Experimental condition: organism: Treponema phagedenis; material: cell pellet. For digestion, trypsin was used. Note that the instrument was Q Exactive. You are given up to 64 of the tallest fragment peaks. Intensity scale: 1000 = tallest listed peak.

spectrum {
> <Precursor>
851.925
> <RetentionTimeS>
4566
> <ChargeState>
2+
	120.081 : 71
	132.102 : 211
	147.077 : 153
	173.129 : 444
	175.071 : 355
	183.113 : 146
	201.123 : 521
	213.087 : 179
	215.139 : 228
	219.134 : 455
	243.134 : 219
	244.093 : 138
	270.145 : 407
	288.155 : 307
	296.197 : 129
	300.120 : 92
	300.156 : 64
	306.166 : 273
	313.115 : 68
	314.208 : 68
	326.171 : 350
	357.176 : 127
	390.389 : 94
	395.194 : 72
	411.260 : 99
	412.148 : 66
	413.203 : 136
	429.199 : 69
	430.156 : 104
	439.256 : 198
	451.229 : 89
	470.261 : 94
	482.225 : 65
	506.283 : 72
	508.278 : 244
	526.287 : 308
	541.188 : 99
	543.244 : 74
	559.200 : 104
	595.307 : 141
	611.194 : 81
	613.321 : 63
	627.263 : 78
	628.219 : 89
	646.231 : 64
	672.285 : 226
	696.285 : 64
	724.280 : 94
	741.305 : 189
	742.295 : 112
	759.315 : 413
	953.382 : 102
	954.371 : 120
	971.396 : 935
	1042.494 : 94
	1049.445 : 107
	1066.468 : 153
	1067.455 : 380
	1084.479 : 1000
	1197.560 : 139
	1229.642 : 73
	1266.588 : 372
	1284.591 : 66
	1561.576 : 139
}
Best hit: IEGENESPDLISLSSL
How sure: 99%
Formula: C72H119N17O30
Share of listed intensity explained: 73%
Bonds covered: 13 of 15
Source protein: Chaperone protein DnaJ (dnaJ, A0A0B7GUY6)
Location: 359-374
Neutral mass: 1701.835 Da
Order not fixed by the main ion series: I1-E2, P8-D9
Fragment ions:
y1: 132.102
int. SS-CO: 147.077
int. SS: 175.071
y2-H2O: 201.123
int. PD: 213.087
a2: 215.139
y2: 219.134
b2: 243.134
int. EN: 244.093
y3-H2O: 288.155
int. LIS-H2O: 296.197
int. SPD: 300.120
b3: 300.156
y3: 306.166
int. LIS: 314.208
int. PDL: 326.171
int. SPDL: 413.203
b4: 429.199
int. EGEN: 430.156
int. PDLI: 439.256
y5: 506.283
int. PDLIS: 526.287
b5: 543.244
b6: 672.285
b7-H2O: 741.305
b7-NH3: 742.295
b7: 759.315
b9-H2O: 953.382
b9-NH3: 954.371
b9: 971.396
b10-H2O: 1066.468
b10-NH3: 1067.455
b10: 1084.479
b11: 1197.560
b12-H2O: 1266.588
b12: 1284.591